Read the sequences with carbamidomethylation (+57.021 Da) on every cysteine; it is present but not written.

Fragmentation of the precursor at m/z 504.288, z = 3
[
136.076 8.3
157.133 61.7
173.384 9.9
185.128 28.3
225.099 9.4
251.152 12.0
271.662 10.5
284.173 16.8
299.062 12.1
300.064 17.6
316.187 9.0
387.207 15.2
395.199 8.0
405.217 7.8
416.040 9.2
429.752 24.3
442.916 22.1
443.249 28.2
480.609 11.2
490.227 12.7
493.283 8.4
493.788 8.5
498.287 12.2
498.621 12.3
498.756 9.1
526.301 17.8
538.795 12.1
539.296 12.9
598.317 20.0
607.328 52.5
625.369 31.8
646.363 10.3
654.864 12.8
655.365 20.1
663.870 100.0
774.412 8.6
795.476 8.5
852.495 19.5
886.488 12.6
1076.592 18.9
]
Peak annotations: [(157.133, "a2"), (185.128, "b2"), (225.099, "int(HS)"), (251.152, "int(IH)"), (284.173, "y2"), (387.207, "b8²⁺"), (395.199, "y3-H2O"), (442.916, "y12³⁺"), (443.249, "y12³⁺ M+1"), (480.609, "y13³⁺"), (493.283, "b10²⁺"), (493.788, "b10²⁺ M+1"), (498.287, "precursor-H2O³⁺"), (498.621, "precursor-NH3³⁺"), (526.301, "y4"), (538.795, "y10²⁺"), (539.296, "y10²⁺ M+1"), (598.317, "y11-H2O²⁺"), (607.328, "y11²⁺"), (625.369, "y5"), (654.864, "y12-H2O²⁺"), (655.365, "y12-NH3²⁺"), (663.870, "y12²⁺"), (795.476, "y7"), (852.495, "y8"), (886.488, "b9"), (1076.592, "y10")]
Best hit: AIIHSHGGIVLEHK (99%)
Modifications: none
Chemical formula: C68H111N21O18
Monoisotopic mass: 1509.8416 Da
Bonds covered: 10 of 13
Species: Ferrimicrobium acidiphilum
Neutral mass: 1509.842 Da
Residues whose order the peaks leave open: S5-H6, L11-E12, H13-K14

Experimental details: Sample species: Ferrimicrobium acidiphilum DSM 19497. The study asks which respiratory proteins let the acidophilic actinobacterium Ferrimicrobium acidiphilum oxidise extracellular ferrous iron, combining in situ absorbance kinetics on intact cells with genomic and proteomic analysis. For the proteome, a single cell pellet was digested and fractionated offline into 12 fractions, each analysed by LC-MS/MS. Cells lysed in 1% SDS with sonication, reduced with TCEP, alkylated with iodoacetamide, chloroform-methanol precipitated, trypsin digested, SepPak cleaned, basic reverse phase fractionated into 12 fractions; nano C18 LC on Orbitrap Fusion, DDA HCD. The sample: strain: DSM 19497; material: cells. Proteins were digested with trypsin. Fragmentation was carried out by HCD, with Orbitrap Fusion as the instrument.